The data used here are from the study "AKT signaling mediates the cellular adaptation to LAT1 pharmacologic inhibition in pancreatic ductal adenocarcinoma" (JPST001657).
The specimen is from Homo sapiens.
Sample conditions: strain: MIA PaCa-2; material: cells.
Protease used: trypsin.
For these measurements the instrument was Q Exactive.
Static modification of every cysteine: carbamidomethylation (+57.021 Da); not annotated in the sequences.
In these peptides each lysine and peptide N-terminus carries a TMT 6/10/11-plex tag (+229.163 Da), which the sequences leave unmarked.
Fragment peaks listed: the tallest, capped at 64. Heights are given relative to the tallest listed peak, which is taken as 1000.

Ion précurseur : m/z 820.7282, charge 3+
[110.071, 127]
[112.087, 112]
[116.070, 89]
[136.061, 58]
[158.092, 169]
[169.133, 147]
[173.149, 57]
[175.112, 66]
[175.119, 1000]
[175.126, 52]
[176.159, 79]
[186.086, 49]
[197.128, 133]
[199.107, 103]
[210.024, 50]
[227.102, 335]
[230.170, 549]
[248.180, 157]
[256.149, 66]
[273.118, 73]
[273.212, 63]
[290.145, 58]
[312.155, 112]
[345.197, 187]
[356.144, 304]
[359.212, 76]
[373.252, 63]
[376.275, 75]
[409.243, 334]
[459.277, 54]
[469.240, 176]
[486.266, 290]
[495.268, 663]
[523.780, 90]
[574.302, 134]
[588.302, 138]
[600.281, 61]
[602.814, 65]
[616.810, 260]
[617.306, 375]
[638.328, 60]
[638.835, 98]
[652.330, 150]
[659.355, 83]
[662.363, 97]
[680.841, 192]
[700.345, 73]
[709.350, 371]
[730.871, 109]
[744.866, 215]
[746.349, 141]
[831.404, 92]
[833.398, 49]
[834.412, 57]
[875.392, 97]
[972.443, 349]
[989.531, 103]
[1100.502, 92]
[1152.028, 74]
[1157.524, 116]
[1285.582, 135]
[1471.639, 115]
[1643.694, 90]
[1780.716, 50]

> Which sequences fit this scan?
DKDGDGEGAGGAPEEMPVDR - 0.99

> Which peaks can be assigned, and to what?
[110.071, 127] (none)
[112.087, 112] (imm R-NH3)
[116.070, 89] (none)
[136.061, 58] (none)
[158.092, 169] (y(1)-NH3)
[169.133, 147] (internal-PV-CO)
[173.149, 57] (none)
[175.112, 66] (none)
[175.119, 1000] (y(1))
[175.126, 52] (none)
[176.159, 79] (none)
[186.086, 49] (internal-GAG)
[197.128, 133] (internal-PV)
[199.107, 103] (internal-PE-CO)
[210.024, 50] (none)
[227.102, 335] (internal-PE)
[230.170, 549] (intact tag)
[248.180, 157] (none)
[256.149, 66] (none)
[273.118, 73] (y(2)-NH3)
[273.212, 63] (none)
[290.145, 58] (y(2))
[312.155, 112] (internal-PVD)
[345.197, 187] (b(1))
[356.144, 304] (internal-PEE)
[359.212, 76] (none)
[373.252, 63] (none)
[376.275, 75] (none)
[409.243, 334] (b(3)²⁺)
[459.277, 54] (none)
[469.240, 176] (y(4)-NH3)
[486.266, 290] (y(4))
[495.268, 663] (b(5)²⁺)
[523.780, 90] (b(6)²⁺)
[574.302, 134] (none)
[588.302, 138] (b(7)²⁺)
[600.281, 61] (y(5)-NH3)
[602.814, 65] (none)
[616.810, 260] (b(8)²⁺)
[617.306, 375] (y(5))
[638.328, 60] (none)
[638.835, 98] (none)
[652.330, 150] (b(9)²⁺)
[659.355, 83] (none)
[662.363, 97] (none)
[680.841, 192] (b(10)²⁺)
[700.345, 73] (b(11)-H2O²⁺)
[709.350, 371] (b(11)²⁺)
[730.871, 109] (none)
[744.866, 215] (b(12)²⁺)
[746.349, 141] (y(6))
[831.404, 92] (none)
[833.398, 49] (none)
[834.412, 57] (none)
[875.392, 97] (y(7))
[972.443, 349] (y(8))
[989.531, 103] (b(5))
[1100.502, 92] (y(10))
[1152.028, 74] (none)
[1157.524, 116] (y(11))
[1285.582, 135] (y(13))
[1471.639, 115] (y(15))
[1643.694, 90] (y(17))
[1780.716, 50] (none)

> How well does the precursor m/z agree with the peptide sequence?
The theoretical m/z is 820.7286, which gives an error of -0.5 ppm.

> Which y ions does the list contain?
y1, y2, y4, y5, y6, y7, y8, y10, y11, y13, y15 and y17.